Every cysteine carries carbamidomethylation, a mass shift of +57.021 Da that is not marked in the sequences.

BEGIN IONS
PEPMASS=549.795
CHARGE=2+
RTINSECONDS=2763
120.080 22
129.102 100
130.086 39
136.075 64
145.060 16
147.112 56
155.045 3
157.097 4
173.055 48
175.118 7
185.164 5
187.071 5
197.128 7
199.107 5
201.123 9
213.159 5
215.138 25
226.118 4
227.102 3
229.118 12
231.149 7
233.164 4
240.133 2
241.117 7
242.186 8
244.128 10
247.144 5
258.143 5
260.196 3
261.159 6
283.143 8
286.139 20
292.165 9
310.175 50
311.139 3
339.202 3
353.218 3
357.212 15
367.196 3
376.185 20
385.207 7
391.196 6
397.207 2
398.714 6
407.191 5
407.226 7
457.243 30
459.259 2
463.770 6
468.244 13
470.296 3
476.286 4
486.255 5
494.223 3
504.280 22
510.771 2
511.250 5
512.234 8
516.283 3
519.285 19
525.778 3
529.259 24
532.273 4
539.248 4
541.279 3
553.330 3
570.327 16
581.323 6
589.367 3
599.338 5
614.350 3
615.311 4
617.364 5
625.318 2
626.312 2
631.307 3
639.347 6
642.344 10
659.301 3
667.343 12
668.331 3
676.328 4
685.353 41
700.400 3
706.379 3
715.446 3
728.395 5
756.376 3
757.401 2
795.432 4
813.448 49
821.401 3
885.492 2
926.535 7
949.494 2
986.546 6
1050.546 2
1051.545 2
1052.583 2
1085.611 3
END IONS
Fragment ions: 120.080 immonium F; 129.102 y1-H2O; 130.086 y1-NH3; 136.075 immonium Y; 145.060 a1; 147.112 y1; 173.055 b1; 201.123 internal DI-CO; 229.118 internal DI; 233.164 internal IF-CO; 242.186 internal IK; 244.128 internal KD; 258.143 a2; 261.159 internal IF; 283.143 internal FY-CO; 286.139 b2; 292.165 y2-H2O; 310.175 y2; 311.139 internal FY; 357.212 internal IKD; 376.185 internal DIF; 397.207 b3-NH3; 398.714 y6-NH3^2; 407.226 y6^2; 457.243 y3; 463.770 y7^2; 470.296 internal IKDI; 504.280 internal KDIF; 511.250 b4-H2O; 512.234 b4-NH3; 529.259 b4; 539.248 internal DIFY; 541.279 p-NH3^2; 570.327 y4; 614.350 a5; 625.318 b5-NH3; 642.344 b5; 667.343 y5-H2O; 668.331 y5-NH3; 685.353 y5; 795.432 y6-H2O; 813.448 y6; 926.535 y7
Best hit: (+43.01)-EIKDIFYK (firm)
Elemental formula: C52H79N11O15 | Bonds covered: 7 of 7 | Protein: Lanosterol 14-alpha demethylase (CYP51A1, Q16850) | Position in protein: 265-272 | Residues the ladder does not order: none

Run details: The origin of the sample is Homo sapiens. The protein sample was treated with trypsin for digestion. MS/MS fragmentation: HCD.